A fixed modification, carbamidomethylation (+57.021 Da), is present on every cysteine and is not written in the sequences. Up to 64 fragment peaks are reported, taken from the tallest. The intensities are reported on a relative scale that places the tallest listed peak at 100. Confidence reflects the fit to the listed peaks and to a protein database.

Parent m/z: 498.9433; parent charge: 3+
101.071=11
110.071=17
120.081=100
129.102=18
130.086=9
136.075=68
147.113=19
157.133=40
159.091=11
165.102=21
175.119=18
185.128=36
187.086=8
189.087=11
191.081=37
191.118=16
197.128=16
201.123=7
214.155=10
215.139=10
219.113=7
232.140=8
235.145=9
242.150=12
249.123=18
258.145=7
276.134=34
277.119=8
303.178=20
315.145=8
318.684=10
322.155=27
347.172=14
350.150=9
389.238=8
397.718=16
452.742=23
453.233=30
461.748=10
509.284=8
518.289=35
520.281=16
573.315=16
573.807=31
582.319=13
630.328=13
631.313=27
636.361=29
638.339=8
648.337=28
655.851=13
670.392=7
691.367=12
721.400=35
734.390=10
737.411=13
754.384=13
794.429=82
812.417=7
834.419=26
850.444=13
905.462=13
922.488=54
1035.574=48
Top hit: IAFQLQGTHPVAGR (0.99)
Mods: none
Chemical formula: C67H107N21O18
Calculated monoisotopic mass: 1493.8103 Da
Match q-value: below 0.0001
Source protein: Histone acetyltransferase TAF1/250 (TGME49_276180, S8FAV8)
Protein's organism: Toxoplasma gondii
Observed mass: 1493.808 Da
Stretches of unproven order: H9-V11
Fragment ions: 101.071 is Q immonium, 110.071 is H immonium, 120.081 is F immonium, 157.133 is a2+, 175.119 is y1+, 185.128 is b2+, 191.118 is internal AF-CO, 197.128 is internal PV, 214.155 is internal QL-CO, 219.113 is internal AF, 232.140 is y2+, 242.150 is internal QL, 276.134 is internal FQ, 303.178 is y3+, 318.684 is y6++, 347.172 is internal AFQ, 397.718 is y8++, 452.742 is y9-H2O++, 453.233 is y9-NH3++, 461.748 is y9++, 509.284 is y10-H2O++, 518.289 is y10++, 573.315 is y11-H2O++, 573.807 is y11-NH3++, 582.319 is y11++, 636.361 is y6+, 655.851 is y12++, 691.367 is y13++, 737.411 is y7+, 794.429 is y8+, 905.462 is y9-NH3+, 922.488 is y9+, 1035.574 is y10+
Looks chimeric with: YWQMIEK (2+, m/z 499.24): 147.113 is y1+, 350.150 is b2+, 389.238 is y3+, 520.281 is y4+, 648.337 is y5+, 834.419 is y6+

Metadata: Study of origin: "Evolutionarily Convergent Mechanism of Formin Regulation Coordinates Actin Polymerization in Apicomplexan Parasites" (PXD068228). Species: Toxoplasma gondii ME49. The sample: strain: ME49; extract: in-gel tryptic digest. The digest was prepared with trypsin. Instrument of acquisition: Orbitrap Eclipse.